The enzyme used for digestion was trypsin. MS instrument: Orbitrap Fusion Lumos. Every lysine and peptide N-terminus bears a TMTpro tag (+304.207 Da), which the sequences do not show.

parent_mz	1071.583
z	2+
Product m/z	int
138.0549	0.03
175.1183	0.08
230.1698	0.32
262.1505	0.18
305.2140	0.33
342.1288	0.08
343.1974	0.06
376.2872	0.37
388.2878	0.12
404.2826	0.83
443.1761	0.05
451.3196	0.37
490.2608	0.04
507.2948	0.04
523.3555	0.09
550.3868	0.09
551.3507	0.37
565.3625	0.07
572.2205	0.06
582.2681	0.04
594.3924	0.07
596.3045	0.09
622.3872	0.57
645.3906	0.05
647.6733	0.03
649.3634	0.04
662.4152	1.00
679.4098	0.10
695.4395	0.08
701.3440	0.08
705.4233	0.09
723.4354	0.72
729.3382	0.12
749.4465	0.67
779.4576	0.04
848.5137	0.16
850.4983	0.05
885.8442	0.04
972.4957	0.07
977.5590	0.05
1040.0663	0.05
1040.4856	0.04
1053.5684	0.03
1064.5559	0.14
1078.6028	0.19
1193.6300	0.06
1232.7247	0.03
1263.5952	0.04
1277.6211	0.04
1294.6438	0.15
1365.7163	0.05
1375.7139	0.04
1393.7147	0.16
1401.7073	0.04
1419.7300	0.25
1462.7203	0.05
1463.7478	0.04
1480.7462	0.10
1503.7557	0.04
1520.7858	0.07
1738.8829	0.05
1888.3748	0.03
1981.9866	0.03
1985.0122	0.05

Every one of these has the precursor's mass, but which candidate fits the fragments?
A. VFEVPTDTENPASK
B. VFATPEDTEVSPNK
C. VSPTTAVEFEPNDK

B fits best.

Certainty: almost certain, 99%
Assignments:
305.2140  intact tag
342.1288  int PED
376.2872  a1
404.2826  b1
443.1761  int TPED
451.3196  y1
523.3555  a2
551.3507  b2
565.3625  y2
572.2205  int PEDTE
594.3924  a3
622.3872  b3
645.3906  y3-NH3
662.4152  y3
695.4395  a4
705.4233  b4-H2O
723.4354  b4
749.4465  y4
848.5137  y5
977.5590  y6
1064.5559  b7
1078.6028  y7
1193.6300  y8
1294.6438  b9
1365.7163  a10
1375.7139  b10-H2O
1393.7147  b10
1401.7073  y10-H2O
1419.7300  y10
1480.7462  b11
1503.7557  y11-NH3
1520.7858  y11
1738.8829  y13